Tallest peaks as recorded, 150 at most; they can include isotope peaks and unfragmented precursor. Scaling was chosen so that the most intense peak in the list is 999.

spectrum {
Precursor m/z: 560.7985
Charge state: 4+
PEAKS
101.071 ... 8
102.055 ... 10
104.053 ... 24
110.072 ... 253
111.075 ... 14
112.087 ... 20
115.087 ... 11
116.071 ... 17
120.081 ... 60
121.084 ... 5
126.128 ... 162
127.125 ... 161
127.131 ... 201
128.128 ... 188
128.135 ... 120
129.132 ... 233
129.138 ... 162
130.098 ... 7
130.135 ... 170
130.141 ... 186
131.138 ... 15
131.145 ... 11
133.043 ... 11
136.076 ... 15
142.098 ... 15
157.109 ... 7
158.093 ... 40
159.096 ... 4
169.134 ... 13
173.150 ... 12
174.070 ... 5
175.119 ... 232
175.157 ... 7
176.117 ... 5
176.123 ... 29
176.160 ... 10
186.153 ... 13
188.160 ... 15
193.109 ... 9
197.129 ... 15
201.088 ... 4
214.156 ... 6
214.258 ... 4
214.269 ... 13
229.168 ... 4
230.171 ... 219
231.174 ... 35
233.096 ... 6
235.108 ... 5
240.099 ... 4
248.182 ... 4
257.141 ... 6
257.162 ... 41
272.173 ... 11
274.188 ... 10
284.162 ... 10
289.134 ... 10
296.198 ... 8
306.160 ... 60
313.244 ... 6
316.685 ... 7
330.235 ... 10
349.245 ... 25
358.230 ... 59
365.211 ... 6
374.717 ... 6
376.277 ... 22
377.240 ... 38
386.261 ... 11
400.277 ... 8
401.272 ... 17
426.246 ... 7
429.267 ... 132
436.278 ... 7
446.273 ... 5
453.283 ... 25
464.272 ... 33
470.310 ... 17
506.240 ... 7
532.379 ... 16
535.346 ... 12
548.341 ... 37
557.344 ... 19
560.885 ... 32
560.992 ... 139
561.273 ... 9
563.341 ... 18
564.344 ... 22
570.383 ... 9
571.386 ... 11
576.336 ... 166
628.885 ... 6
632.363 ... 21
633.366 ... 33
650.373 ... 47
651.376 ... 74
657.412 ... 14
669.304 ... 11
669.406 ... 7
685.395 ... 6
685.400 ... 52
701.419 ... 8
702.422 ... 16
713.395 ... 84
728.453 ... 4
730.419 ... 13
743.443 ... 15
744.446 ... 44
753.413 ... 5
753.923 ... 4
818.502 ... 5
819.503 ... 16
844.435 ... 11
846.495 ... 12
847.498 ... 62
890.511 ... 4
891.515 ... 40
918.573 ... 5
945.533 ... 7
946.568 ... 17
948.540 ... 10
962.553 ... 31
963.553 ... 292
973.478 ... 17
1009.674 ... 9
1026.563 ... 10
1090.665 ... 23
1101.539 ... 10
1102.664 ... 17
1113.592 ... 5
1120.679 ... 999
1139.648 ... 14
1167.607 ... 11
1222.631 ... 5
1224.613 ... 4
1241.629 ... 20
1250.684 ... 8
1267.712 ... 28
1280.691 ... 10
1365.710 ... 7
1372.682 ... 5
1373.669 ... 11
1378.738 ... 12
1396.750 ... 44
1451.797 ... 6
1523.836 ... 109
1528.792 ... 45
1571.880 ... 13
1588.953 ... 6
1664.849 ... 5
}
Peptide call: [TMT6plex]-QAFHMEQLK[TMT6plex]YAEMR
P(correct): 99%
Other contenders: n/a
Mods: a TMT 6/10/11-plex tag on the N-terminus and a TMT 6/10/11-plex tag on K9
Formula: C94[13C]8H160N24[15N]2O26S2
Matched intensity: 54%
Cleavages seen: 12 of 13
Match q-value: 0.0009
Source protein: SWI/SNF complex subunit SMARCC2 (SMARCC2, Q8TAQ2)
Location: 932-945
Taxon: Homo sapiens
Precursor neutral mass: 2239.165 Da
Peak identities: 101.071 imm. Q, 102.055 imm. E, 104.053 imm. M, 110.072 imm. H, 111.075 imm. H 13C, 112.087 imm. R-NH3, 120.081 imm. F, 121.084 imm. F 13C, 126.128 tag reporter, 127.125 tag reporter, 127.131 tag reporter, 128.128 tag reporter, 128.135 tag reporter, 129.132 tag reporter, 129.138 tag reporter, 130.135 tag reporter, 130.141 tag reporter, 131.138 tag reporter, 131.145 tag reporter, 136.076 imm. Y, 157.109 y1-H2O, 158.093 y1-NH3, 159.096 y1-NH3 13C, 175.119 y1, 176.123 y1 13C, 230.171 tag ion, 231.174 tag ion 13C, 289.134 y2-NH3, 306.160 y2, 330.235 a1, 358.230 b1, 401.272 a2, 429.267 b2, 506.240 y4, 548.341 a3, 576.336 b3, 669.304 y5, 685.400 a4, 713.395 b4, 728.453 int. EQLK[TMT6plex], 844.435 b5, 973.478 b6, 1026.563 y6, 1101.539 b7, 1139.648 y7, 1250.684 y8-NH3, 1267.712 y8, 1378.738 y9-H2O, 1396.750 y9, 1571.880 b9, 1664.849 y11

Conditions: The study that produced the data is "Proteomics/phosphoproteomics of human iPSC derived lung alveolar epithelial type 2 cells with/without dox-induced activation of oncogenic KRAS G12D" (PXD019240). Organism: Homo sapiens. Recorded for this sample: strain: iPSC line with NKX2-1 GFP and SFTPC tdTomato reporters; material: iPSC-derived alveolar epithelial type 2 cells; genotype: doxycycline-inducible KRAS G12D in AAVS1; extract: whole proteome; tmt mix: doxycycline vs vehicle. The proteins were cleaved with trypsin. The peptides were measured on Q Exactive HF-X. Fragment peaks have been charge-reduced to 1+ wherever their charge could be determined.